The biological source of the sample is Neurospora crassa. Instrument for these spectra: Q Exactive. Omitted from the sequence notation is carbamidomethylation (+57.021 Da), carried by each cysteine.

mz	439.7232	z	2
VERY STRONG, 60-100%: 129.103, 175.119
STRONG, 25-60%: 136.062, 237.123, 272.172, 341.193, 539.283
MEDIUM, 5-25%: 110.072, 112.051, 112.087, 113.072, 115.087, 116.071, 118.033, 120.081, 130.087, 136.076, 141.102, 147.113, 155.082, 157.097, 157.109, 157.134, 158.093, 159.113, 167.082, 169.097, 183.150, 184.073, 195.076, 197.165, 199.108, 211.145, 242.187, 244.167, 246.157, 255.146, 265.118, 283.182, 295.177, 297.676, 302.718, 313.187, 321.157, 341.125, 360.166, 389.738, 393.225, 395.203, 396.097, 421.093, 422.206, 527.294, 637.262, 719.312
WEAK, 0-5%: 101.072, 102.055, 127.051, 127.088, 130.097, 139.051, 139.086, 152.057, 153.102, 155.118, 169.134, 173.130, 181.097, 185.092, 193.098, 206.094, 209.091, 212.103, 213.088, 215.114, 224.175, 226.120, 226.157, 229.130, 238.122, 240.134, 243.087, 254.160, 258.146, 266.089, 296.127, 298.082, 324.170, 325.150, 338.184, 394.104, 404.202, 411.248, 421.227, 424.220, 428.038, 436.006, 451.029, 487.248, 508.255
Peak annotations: no ion series assigned
Proposed sequence: no confident match